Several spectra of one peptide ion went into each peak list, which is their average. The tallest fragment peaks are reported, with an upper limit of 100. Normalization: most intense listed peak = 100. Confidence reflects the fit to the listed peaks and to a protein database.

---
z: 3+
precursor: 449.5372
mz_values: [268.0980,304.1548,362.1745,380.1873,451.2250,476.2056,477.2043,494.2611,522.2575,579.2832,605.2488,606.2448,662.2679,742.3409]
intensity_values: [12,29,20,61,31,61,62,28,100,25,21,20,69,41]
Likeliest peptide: EHIAAYGEGN[Deamidated]ER (very high)
Share of listed intensity explained: 80% | Residues the ladder does not order: E1-I3, G9-N10, E11-R12
Identified fragments: y2 +ER (304.1548); y4 +GN[Deamidated] (476.2056); y5 +E (605.2488); y6 +G (662.2679); b3 +EHI (380.1873); b4 +A (451.2250); b5 +A (522.2575); b7 +YG (742.3409); b3-18 (362.1745); a5 (494.2611)

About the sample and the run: Sample: Zea mays. Fragmented using CID.